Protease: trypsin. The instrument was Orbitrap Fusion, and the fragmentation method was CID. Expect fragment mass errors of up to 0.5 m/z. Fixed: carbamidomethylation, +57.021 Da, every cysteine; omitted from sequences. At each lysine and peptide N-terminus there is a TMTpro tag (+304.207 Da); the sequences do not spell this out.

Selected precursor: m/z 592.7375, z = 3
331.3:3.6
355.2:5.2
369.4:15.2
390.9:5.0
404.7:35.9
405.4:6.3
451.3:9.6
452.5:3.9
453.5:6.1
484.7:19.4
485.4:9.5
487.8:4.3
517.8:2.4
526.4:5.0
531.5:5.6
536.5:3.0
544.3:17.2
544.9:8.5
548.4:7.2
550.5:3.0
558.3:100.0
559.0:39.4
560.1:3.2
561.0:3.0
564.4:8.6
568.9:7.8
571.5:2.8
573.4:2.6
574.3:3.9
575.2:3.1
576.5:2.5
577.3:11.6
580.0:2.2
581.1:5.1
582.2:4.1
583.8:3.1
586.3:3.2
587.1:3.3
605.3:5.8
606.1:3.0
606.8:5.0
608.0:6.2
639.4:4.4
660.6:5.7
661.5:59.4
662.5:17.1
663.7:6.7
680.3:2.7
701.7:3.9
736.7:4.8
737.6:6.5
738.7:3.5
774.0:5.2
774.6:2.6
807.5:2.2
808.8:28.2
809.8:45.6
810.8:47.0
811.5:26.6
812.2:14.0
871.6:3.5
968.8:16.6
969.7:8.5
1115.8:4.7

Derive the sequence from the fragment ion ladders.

Since the precursor at m/z 592.7375 has charge 3+, its neutral mass is 1775.191 Da.

y series, read from the C-terminus, beginning at water plus a proton (19.018):
y1 451.3: +432.3 = K(+304.21)
y2 564.4: +113.1 = L/I
y3 661.5: +97.1 = P
y4 774.6: +113.1 = L/I
y5 871.6: +97.0 = P
y6 968.8: +97.2 = P
From the last y ion up to MH+: 807.4 = tentatively A + K(+304.21), after taking off the terminal +304.21, order unknown

b ions in order from the N-terminus, measured from a proton (1.007):
b1 737.6: +736.6 = K(+304.21) with the terminal +304.21
b(n) 1115.8: +378.2 = an open gap
End of the b ladder to MH+ - H2O: 642.4 = an open gap

Joining the ladders at b 737.6 and y 968.8: 70.8 = A

The spectrum is assigned to KAPPIPLK, calculated mass 1775.185 Da. Caveat: nothing in these steps tells L from I.

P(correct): 99%
Labelled peaks: 331.3 -> y3^2+, 369.4 -> b1^2+, 404.7 -> b2^2+, 451.3 -> y1, 452.5 -> y1 isotope, 484.7 -> y6^2+, 558.3 -> b5^2+, 564.4 -> y2, 661.5 -> y3, 662.5 -> y3 isotope, 737.6 -> b1, 738.7 -> b1 isotope, 774.6 -> y4, 871.6 -> y5, 968.8 -> y6, 969.7 -> y6 isotope, 1115.8 -> b5